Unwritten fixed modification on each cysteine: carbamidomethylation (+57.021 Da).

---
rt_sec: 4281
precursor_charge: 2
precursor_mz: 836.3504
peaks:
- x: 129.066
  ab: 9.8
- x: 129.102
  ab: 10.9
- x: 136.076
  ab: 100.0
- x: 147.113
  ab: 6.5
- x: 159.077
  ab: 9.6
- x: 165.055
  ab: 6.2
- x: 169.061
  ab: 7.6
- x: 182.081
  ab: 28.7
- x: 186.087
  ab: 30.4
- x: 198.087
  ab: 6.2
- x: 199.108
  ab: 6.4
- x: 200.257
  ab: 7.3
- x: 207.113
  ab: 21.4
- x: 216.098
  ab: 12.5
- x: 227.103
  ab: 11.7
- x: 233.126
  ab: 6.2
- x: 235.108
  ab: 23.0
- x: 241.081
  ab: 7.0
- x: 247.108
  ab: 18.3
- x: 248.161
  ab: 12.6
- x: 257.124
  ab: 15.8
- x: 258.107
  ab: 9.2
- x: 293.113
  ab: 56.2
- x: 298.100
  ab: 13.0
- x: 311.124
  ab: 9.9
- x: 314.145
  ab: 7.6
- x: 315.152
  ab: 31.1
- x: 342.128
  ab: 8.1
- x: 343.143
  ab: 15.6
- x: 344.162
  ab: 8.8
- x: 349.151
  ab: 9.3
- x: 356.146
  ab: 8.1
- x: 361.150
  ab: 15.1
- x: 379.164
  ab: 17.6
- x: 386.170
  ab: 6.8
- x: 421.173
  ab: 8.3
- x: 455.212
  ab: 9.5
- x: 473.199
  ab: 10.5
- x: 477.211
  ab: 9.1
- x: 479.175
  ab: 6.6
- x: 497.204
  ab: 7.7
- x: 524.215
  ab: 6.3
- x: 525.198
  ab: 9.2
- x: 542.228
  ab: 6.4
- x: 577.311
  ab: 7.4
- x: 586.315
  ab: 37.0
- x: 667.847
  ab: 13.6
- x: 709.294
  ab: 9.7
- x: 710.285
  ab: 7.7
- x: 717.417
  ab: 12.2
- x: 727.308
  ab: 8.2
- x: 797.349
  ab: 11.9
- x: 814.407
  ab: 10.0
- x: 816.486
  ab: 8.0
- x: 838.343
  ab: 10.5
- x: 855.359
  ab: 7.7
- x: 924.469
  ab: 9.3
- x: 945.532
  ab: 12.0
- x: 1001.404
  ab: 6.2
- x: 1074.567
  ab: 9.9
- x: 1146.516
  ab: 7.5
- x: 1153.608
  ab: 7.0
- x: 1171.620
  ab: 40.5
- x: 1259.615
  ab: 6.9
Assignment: QSYYGQQYSAGQEY
Conf.: 99%
Mods: none | Formula: C74H98N18O27 | Precursor error: +0.8 ppm | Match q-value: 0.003 | Precursor neutral mass: 1670.686 Da | Peptide ends: one end was not made by the enzyme | Stretches of unproven order: Q1-S2, G5-Q6, Y8-Q12
Fragment ions:
- 136.076: immonium Y
- 293.113: y2-H2O
- 182.081: y1
- 379.164: b3
- 257.124: int. AGQ
- 361.150: b3-H2O
- 216.098: b2
- 838.343: b7-NH3
- 311.124: y2
- 709.294: b6-H2O
- 349.151: int. YGQ
- 525.198: b4-NH3
- 477.211: int. YGQQ
- 421.173: y3-H2O
- 727.308: b6
- 855.359: b7
- 710.285: b6-NH3
- 314.145: int. GQQ
- 386.170: int. AGQE
- 479.175: y4-NH3
- 542.228: b4
- 524.215: b4-H2O
- 198.087: b2-H2O
- 1001.404: b8-NH3

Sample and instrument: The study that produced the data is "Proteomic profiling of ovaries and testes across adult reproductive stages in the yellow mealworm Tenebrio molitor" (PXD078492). Organism: Tenebrio molitor. Digestion was done with trypsin. Instrument: Q Exactive HF, HCD.